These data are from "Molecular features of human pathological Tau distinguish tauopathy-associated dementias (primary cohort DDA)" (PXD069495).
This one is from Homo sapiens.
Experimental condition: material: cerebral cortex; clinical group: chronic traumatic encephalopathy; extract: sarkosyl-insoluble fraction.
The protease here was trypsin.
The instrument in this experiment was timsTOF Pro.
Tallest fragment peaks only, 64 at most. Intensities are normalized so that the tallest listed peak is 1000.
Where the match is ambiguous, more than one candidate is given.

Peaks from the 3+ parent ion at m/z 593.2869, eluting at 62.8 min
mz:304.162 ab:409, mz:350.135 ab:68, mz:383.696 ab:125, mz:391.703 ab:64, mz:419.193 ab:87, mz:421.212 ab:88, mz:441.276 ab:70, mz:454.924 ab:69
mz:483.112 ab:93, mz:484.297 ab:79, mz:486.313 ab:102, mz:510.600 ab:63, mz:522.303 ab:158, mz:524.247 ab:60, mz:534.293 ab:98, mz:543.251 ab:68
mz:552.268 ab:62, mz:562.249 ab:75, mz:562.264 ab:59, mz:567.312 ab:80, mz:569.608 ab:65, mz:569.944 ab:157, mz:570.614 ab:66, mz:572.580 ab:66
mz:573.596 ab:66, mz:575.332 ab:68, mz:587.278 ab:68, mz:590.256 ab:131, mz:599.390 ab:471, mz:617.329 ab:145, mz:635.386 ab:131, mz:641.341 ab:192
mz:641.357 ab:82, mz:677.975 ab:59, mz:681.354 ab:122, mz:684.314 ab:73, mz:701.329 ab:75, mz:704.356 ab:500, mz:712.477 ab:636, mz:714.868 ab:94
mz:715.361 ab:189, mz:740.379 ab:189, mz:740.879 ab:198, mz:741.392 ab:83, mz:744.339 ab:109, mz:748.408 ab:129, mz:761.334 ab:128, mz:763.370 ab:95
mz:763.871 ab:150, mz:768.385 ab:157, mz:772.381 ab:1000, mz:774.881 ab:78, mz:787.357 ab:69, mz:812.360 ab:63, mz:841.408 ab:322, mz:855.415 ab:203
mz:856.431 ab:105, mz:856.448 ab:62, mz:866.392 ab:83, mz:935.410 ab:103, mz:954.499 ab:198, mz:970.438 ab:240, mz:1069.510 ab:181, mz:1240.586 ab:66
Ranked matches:
1. AYN[Deamidated]M[Oxidation]VDIIHSVVDER: 99%
Chemical formula: C76H120N20O27S; Theoretical neutral mass: 1776.8353 Da; Backbone bonds with an ion: 11 of 14; From protein: Propionyl-CoA carboxylase beta chain, mitochondrial (PCCB, P05166); Residues: 313-327; Organism: Homo sapiens; Precursor neutral mass: 1776.839 Da
Ions assigned: 304.162 y2, 419.193 y3, 617.329 y5, 704.356 y6, 841.408 y7, 421.212 y7++, 954.499 y8, 534.293 y9++, 641.341 y11++, 714.868 y12++, 772.381 y13++, 569.608 y14+++, 350.135 b3, 740.379 y13-CH4SO++, 763.370 y13-H2O++, 763.871 y13-NH3++, 587.278 precursor-H2O+++, 740.879 y13-CH4SO++ iso1